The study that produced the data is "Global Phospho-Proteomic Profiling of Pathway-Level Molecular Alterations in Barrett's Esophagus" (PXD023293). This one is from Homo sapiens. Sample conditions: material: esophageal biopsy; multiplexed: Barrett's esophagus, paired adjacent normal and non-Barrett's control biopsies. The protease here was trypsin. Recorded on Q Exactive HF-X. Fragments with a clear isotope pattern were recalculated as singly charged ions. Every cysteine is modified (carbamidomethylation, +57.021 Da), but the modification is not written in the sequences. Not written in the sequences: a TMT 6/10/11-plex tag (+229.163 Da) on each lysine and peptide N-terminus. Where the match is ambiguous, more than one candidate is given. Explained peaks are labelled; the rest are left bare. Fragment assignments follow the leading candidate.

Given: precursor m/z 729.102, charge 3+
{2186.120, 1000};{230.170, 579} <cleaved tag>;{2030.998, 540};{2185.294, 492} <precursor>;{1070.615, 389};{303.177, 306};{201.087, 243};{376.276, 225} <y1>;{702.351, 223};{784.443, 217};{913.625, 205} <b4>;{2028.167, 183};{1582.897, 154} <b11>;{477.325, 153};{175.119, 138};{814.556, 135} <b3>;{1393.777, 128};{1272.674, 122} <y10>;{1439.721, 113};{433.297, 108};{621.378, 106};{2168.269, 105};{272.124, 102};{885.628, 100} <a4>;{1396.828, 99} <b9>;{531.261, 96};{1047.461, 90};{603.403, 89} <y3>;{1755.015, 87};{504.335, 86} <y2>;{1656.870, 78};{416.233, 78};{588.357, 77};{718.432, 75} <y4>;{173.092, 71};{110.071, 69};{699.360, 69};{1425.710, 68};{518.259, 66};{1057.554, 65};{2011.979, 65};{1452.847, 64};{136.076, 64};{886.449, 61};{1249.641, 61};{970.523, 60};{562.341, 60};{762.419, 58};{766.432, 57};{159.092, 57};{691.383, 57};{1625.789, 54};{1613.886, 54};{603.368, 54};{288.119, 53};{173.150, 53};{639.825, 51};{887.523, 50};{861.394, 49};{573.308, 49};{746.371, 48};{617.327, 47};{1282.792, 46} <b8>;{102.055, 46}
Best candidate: NLKVPSGQNADVQK [90%]
Mods: only the fixed ones
Elemental formula: C87[13C]12H168N23[15N]3O28
Monoisotopic mass: 2184.2835 Da
Share of listed intensity explained: 28%
Bond coverage: 8 of 13
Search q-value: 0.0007
Measured neutral mass: 2184.284 Da